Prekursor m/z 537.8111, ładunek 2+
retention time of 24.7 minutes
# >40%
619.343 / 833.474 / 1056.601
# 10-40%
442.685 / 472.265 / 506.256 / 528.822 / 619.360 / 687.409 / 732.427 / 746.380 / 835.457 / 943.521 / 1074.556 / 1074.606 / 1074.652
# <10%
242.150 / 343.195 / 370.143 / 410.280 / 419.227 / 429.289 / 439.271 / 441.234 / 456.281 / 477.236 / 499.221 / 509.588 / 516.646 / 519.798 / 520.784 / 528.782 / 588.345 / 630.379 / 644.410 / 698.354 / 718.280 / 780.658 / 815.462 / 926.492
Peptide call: LQTILSNSAK
Confidence: 99%
Modifications: none | Chemical formula: C46H83N13O16 | Matched intensity: 49%
Interpreted peaks:
- b2, 242.150
- b3, 343.195
- y4, 419.227
- b4, 456.281
- y9-H2O 2+, 472.265
- y5, 506.256
- y6, 619.343
- y7, 732.427
- y8-H2O, 815.462
- y8, 833.474
- y9-H2O, 943.521

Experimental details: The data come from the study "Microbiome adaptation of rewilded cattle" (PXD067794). This one is from Bos taurus. Sample conditions: material: feces; setting: rewilded free-ranging herd, forest and coastal foraging; extract: microbial cell protein, in-gel tryptic digest. Proteins were subjected to digestion with trypsin. Instrument of acquisition: timsTOF Pro.